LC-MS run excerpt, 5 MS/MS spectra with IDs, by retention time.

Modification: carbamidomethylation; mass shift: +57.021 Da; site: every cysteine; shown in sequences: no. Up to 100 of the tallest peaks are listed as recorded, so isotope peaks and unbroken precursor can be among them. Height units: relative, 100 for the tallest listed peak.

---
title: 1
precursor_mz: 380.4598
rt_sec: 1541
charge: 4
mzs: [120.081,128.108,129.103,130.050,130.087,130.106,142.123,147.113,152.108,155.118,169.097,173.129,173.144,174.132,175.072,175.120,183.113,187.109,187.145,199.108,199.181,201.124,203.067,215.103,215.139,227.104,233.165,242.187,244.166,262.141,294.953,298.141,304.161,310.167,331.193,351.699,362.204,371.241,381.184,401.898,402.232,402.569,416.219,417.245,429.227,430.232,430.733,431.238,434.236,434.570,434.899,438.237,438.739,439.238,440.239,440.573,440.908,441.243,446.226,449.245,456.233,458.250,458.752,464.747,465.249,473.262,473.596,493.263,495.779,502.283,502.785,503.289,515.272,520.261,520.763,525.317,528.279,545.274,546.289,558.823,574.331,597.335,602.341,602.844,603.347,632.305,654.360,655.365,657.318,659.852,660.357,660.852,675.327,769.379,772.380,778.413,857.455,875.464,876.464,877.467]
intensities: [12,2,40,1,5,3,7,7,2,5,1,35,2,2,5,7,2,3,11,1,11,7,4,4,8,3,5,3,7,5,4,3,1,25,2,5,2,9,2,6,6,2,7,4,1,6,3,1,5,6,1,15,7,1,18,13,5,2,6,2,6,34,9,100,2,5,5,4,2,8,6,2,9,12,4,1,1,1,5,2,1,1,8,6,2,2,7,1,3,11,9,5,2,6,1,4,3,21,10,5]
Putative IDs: {"TVDSLKPGFKDSPK": "99%"}
Precursor mass error: +0.7 ppm | Cleavages seen: 10 of 13 | Species: Homo sapiens | Order not fixed by the main ion series: T1-V2, G8-F9, D11-S12
Assignments: 120.081 (imm F) | 129.103 (y1-18) | 130.087 (y1-17) | 130.106 (y1-18 iso1) | 147.113 (y1) | 173.129 (a2) | 174.132 (a2 iso1) | 175.072 (int DS-28) | 183.113 (b2-18) | 201.124 (b2) | 203.067 (int DS) | 215.103 (y4-17^2) | 242.187 (int LK) | 244.166 (y2) | 298.141 (b3-18) | 362.204 (b7-18^2) | 401.898 (y11^3) | 402.232 (y11^3 iso1) | 402.569 (y11^3 iso2) | 429.227 (y8-18^2) | 438.237 (y8^2) | 438.739 (y8^2 iso1) | 439.238 (y8^2 iso2) | 440.239 (y12^3) | 440.573 (y12^3 iso1) | 440.908 (y12^3 iso2) | 441.243 (y12^3 iso3) | 446.226 (y4) | 464.747 (b9-17^2) | 465.249 (b9-17^2 iso1) | 473.262 (b9^2) | 502.283 (y9^2) | 502.785 (y9^2 iso1) | 503.289 (y9^2 iso2) | 545.274 (int PGFKD) | 558.823 (y10^2) | 602.341 (y11^2) | 602.844 (y11^2 iso1) | 603.347 (y11^2 iso2) | 632.305 (int PGFKDS) | 659.852 (y12^2) | 660.357 (y12^2 iso1) | 778.413 (y7) | 857.455 (y8-18) | 875.464 (y8) | 876.464 (y8 iso1) | 877.467 (y8 iso2)

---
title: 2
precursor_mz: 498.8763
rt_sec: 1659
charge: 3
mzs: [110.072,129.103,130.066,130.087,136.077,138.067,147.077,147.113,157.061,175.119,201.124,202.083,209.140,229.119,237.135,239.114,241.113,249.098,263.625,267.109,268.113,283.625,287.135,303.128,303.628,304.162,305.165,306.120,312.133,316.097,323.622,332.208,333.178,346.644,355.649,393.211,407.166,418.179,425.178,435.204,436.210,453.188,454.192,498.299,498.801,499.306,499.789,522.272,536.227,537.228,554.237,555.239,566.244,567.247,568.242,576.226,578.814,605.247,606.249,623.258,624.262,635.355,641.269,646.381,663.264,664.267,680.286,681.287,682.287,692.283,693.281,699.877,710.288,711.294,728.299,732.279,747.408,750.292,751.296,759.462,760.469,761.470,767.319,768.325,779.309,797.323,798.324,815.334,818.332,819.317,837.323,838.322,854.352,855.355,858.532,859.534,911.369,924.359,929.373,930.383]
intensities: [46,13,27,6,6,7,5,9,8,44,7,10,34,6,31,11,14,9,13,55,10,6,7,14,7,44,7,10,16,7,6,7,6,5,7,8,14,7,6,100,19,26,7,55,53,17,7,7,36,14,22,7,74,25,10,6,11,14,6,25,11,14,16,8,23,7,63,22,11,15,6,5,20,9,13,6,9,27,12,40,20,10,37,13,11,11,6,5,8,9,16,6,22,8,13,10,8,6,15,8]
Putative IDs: {"HEWTSSSNMMER": "99%"}
Precursor mass error: +2.9 ppm | Cleavages seen: 10 of 11 | Species: Homo sapiens | Order not fixed by the main ion series: H1-E2
Assignments: 110.072 (imm H) | 175.119 (y1) | 202.083 (int SN) | 239.114 (a2) | 249.098 (b2-18) | 267.109 (b2) | 268.113 (b2 iso1) | 283.625 (y4^2) | 287.135 (y2-17) | 304.162 (y2) | 305.165 (y2 iso1) | 312.133 (b5-18^2) | 355.649 (b6-18^2) | 418.179 (y3-17) | 435.204 (y3) | 436.210 (y3 iso1) | 453.188 (b3) | 454.192 (b3 iso1) | 536.227 (b4-18) | 537.228 (b4-18 iso1) | 554.237 (b4) | 555.239 (b4 iso1) | 566.244 (y4) | 567.247 (y4 iso1) | 623.258 (b5-18) | 624.262 (b5-18 iso1) | 641.269 (b5) | 663.264 (y5-17) | 664.267 (y5-17 iso1) | 680.286 (y5) | 681.287 (y5 iso1) | 682.287 (y5 iso2) | 710.288 (b6-18) | 711.294 (b6-18 iso1) | 728.299 (b6) | 750.292 (y6-17) | 751.296 (y6-17 iso1) | 767.319 (y6) | 768.325 (y6 iso1) | 797.323 (b7-18) | 798.324 (b7-18 iso1) | 815.334 (b7) | 837.323 (y7-17) | 838.322 (y7-17 iso1) | 854.352 (y7) | 855.355 (y7 iso1) | 911.369 (b8-18) | 924.359 (y8-17) | 929.373 (b8) | 930.383 (b8 iso1)

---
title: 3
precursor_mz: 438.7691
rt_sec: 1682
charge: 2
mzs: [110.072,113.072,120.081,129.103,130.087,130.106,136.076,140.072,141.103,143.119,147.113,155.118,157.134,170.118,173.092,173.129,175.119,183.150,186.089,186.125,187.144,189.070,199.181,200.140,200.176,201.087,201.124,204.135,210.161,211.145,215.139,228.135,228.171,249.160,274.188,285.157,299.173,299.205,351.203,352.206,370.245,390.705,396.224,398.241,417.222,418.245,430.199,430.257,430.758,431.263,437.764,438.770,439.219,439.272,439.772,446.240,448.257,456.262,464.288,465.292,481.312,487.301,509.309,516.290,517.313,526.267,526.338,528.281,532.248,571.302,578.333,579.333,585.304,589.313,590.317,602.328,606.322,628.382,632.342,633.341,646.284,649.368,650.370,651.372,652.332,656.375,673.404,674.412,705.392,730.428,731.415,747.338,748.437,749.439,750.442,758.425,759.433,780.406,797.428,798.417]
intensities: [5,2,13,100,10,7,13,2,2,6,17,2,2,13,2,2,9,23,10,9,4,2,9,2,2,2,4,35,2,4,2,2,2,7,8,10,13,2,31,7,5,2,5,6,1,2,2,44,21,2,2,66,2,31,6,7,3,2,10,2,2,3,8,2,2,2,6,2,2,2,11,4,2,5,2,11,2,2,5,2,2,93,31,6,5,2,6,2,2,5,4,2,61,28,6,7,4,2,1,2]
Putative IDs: {"KVANLFGK": "99%"}
Precursor mass error: +0.9 ppm | Cleavages seen: 7 of 7 | Species: Homo sapiens | Order not fixed by the main ion series: none
Assignments: 120.081 (imm F) | 129.103 (y1-18) | 130.087 (y1-17) | 130.106 (y1-18 iso1) | 147.113 (y1) | 186.089 (int AN) | 186.125 (y2-18) | 200.140 (int NL-28) | 200.176 (a2) | 204.135 (y2) | 210.161 (b2-18) | 211.145 (b2-17) | 228.135 (int NL) | 228.171 (b2) | 285.157 (int VAN) | 299.173 (int ANL) | 299.205 (b3) | 351.203 (y3) | 352.206 (y3 iso1) | 396.224 (b4-17) | 398.241 (int VANL) | 430.257 (parent-17^2) | 430.758 (parent-17^2 iso1) | 431.263 (parent-17^2 iso2) | 438.770 (parent^2) | 439.272 (parent^2 iso1) | 439.772 (parent^2 iso2) | 446.240 (int ANLF) | 464.288 (y4) | 465.292 (y4 iso1) | 509.309 (b5-17) | 526.338 (b5) | 578.333 (y5) | 579.333 (y5 iso1) | 632.342 (y6-17) | 633.341 (y6-17 iso1) | 649.368 (y6) | 650.370 (y6 iso1) | 651.372 (y6 iso2) | 656.375 (b6-17) | 673.404 (b6) | 674.412 (b6 iso1) | 730.428 (b7) | 731.415 (y7-17) | 748.437 (y7) | 749.439 (y7 iso1) | 750.442 (y7 iso2)

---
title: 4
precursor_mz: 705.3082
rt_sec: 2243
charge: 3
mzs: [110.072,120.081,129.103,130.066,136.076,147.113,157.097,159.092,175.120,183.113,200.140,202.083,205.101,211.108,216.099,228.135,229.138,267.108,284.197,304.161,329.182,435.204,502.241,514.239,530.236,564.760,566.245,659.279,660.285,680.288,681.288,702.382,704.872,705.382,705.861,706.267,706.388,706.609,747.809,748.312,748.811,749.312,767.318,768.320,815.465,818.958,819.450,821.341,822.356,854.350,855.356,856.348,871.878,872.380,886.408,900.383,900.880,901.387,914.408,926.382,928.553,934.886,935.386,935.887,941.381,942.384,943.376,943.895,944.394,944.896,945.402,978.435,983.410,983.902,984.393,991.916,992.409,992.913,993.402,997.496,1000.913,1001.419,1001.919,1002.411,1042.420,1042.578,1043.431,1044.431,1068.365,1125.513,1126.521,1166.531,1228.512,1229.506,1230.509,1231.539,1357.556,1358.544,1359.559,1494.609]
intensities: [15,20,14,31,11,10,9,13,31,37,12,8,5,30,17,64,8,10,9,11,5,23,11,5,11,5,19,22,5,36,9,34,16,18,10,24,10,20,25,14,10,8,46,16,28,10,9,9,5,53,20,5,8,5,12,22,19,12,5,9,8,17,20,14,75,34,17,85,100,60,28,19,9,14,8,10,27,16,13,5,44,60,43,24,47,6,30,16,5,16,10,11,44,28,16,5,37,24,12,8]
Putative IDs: {"LNSGTFHEWTSSSNMMER": "99%"}
Precursor mass error: +1.6 ppm | Cleavages seen: 17 of 17 | Species: Homo sapiens | Order not fixed by the main ion series: none
Assignments: 110.072 (imm H) | 120.081 (imm F) | 159.092 (imm W) | 175.120 (y1) | 200.140 (a2) | 202.083 (int NS) | 211.108 (b2-17) | 228.135 (b2) | 229.138 (b2 iso1) | 267.108 (int HE) | 304.161 (y2) | 435.204 (y3) | 566.245 (y4) | 680.288 (y5) | 681.288 (y5 iso1) | 747.809 (y12^2) | 748.312 (y12^2 iso1) | 748.811 (y12^2 iso2) | 749.312 (y12^2 iso3) | 767.318 (y6) | 768.320 (y6 iso1) | 821.341 (y13^2) | 854.350 (y7) | 855.356 (y7 iso1) | 871.878 (y14^2) | 872.380 (y14^2 iso1) | 886.408 (b8) | 900.383 (y15^2) | 900.880 (y15^2 iso1) | 901.387 (y15^2 iso2) | 934.886 (y16-18^2) | 935.386 (y16-18^2 iso1) | 935.887 (y16-18^2 iso2) | 941.381 (y8) | 942.384 (y8 iso1) | 943.895 (y16^2) | 944.394 (y16^2 iso1) | 944.896 (y16^2 iso2) | 945.402 (y16^2 iso3) | 991.916 (y17-18^2) | 992.409 (y17-17^2) | 992.913 (y17-17^2 iso1) | 1000.913 (y17^2) | 1001.419 (y17^2 iso1) | 1001.919 (y17^2 iso2) | 1042.420 (y9) | 1043.431 (y9 iso1) | 1044.431 (y9 iso2) | 1228.512 (y10) | 1229.506 (y10 iso1) | 1230.509 (y10 iso2) | 1357.556 (y11) | 1494.609 (y12)

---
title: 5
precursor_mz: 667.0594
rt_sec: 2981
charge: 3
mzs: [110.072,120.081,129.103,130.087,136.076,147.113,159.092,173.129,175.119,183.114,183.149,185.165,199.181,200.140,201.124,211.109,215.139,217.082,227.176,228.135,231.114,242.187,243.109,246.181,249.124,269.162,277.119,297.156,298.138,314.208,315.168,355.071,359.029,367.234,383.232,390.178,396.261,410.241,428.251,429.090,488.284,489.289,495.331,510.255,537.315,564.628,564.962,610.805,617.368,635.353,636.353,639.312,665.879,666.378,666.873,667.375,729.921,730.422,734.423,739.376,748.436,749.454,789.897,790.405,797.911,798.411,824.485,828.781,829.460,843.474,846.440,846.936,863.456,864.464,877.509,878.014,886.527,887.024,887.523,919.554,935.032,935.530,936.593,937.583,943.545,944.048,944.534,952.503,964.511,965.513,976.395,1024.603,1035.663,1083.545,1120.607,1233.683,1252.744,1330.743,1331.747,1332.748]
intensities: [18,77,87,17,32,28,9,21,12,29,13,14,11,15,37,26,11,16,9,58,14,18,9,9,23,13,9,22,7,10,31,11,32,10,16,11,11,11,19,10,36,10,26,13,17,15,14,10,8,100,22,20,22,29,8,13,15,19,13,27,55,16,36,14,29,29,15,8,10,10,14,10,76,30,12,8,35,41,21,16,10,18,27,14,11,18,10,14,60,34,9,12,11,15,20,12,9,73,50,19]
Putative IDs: {"LNSLLKPLGVTDLFNQVK": "99%"}
Precursor mass error: +2.5 ppm | Cleavages seen: 16 of 17 | Order not fixed by the main ion series: N15-Q16
Assignments: 120.081 (imm F) | 129.103 (y1-18) | 130.087 (y1-17) | 147.113 (y1) | 173.129 (int SL-28) | 183.114 (int SL-18) | 199.181 (int LL-28) | 200.140 (a2) | 201.124 (int SL) | 211.109 (b2-17) | 217.082 (int TD) | 227.176 (int LL) | 228.135 (b2) | 242.187 (int LK) | 243.109 (int NQ) | 246.181 (y2) | 297.156 (b3-18) | 298.138 (b3-17) | 314.208 (int SLL) | 315.168 (b3) | 367.234 (int PLGV) | 390.178 (int FNQ) | 396.261 (int KPLG) | 410.241 (b4-18) | 428.251 (b4) | 488.284 (y4) | 489.289 (y4 iso1) | 617.368 (b12-18^2) | 635.353 (y5) | 636.353 (y5 iso1) | 729.921 (y13^2) | 730.422 (y13^2 iso1) | 748.436 (y6) | 749.454 (b7-17) | 846.440 (y7-17) | 863.456 (y7) | 864.464 (y7 iso1) | 877.509 (b16^2) | 878.014 (b16^2 iso1) | 886.527 (y16^2) | 887.024 (y16^2 iso1) | 887.523 (y16^2 iso2) | 919.554 (b9-17) | 935.032 (y17-17^2) | 935.530 (y17-17^2 iso1) | 936.593 (b9) | 943.545 (y17^2) | 944.048 (y17^2 iso1) | 964.511 (y8) | 965.513 (y8 iso1) | 1035.663 (b10) | 1120.607 (y10) | 1233.683 (y11) | 1330.743 (y12) | 1331.747 (y12 iso1) | 1332.748 (y12 iso2)

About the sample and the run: organism=Homo sapiens. Dissociation method: HCD.